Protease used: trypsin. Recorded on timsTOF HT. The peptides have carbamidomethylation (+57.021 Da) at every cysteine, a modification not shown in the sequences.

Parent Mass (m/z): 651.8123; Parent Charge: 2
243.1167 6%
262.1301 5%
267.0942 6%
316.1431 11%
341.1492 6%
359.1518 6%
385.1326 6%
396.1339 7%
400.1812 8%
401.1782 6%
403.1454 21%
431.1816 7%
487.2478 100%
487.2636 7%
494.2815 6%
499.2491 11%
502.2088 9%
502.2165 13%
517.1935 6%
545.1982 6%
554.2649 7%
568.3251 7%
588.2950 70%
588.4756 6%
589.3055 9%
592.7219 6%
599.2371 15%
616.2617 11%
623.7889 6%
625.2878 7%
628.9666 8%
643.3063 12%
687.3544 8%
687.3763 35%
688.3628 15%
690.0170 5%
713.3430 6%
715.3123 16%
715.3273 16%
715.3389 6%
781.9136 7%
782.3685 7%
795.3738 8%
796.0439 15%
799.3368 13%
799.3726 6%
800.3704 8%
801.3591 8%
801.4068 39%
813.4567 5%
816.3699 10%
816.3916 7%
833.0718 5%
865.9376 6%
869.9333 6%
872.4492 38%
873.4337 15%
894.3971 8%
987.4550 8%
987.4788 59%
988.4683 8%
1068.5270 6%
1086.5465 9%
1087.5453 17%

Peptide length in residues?
Length: 12 residues.

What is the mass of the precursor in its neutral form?
Mass (neutral) 1301.610 Da, computed as (m/z − 1.00728) × 2.

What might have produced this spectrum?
{"TDVDANVTPQDK": "99%"}

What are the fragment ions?
341.1492 (internal-PQD), 400.1812 (internal-VDAN), 431.1816 (b(4)), 487.2478 (y(4)), 502.2165 (b(5)), 588.2950 (y(5)), 599.2371 (b(6)-NH3), 616.2617 (b(6)), 643.3063 (p-NH3(2+)), 687.3763 (y(6)), 715.3273 (b(7)), 799.3368 (b(8)-NH3), 801.4068 (y(7)), 816.3699 (b(8)), 872.4492 (y(8)), 987.4788 (y(9)), 1068.5270 (y(10)-H2O), 1086.5465 (y(10))

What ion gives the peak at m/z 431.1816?
m/z 431.1816 is labelled b(4), which refers to the first 4 residues (TDVD), charge 1+.